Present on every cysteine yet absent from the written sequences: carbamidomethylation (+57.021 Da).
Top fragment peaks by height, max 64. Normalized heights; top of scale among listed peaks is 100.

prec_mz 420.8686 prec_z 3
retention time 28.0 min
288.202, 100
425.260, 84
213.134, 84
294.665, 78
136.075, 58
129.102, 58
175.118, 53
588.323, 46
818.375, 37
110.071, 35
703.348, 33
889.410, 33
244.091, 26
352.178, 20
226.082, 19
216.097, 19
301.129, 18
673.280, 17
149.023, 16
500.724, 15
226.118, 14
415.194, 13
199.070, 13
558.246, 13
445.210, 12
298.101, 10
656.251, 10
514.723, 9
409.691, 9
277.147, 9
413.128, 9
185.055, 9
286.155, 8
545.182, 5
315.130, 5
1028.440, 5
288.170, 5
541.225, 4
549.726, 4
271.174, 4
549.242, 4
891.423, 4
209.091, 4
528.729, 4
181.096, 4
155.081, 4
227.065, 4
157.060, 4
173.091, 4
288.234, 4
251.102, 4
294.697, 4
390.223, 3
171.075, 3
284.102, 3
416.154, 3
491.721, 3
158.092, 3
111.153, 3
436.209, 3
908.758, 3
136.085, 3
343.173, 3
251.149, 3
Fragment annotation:
- 110.071: H immonium
- 136.075: Y immonium
- 158.092: y1-NH3
- 175.118: y1
- 213.134: y3++
- 216.097: int. NE-CO
- 226.082: int. NE-H2O
- 226.118: b2-NH3
- 244.091: int. NE
- 251.149: int. HL
- 271.174: y2-NH3
- 286.155: y4-NH3++
- 288.202: y2
- 294.665: y4++
- 301.129: int. YH
- 315.130: int. NEA
- 343.173: y5-H2O++
- 352.178: y5++
- 409.691: y6++
- 415.194: precursor-NH3+++
- 416.154: int. DYH
- 425.260: y3
- 436.209: y7-H2O++
- 445.210: y7++
- 500.724: y8-H2O++
- 541.225: b5-NH3
- 558.246: b5
- 588.323: y4
- 656.251: b6-NH3
- 673.280: b6
- 703.348: y5
- 818.375: y6
- 889.410: y7
Candidate peptides:
1) KNEADDYHLR: 99%
Mods: none | Theoretical neutral mass: 1259.5895 Da | Error: -4.4 ppm | Bond coverage: 7 of 9 | From protein: Intraflagellar transport-associated protein (IFTAP, Q86VG3) | Species: Homo sapiens | Measured neutral mass: 1259.584 Da | Order taken from the database: K1-E3

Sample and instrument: Sample species: Homo sapiens. Peptide fragmentation: HCD.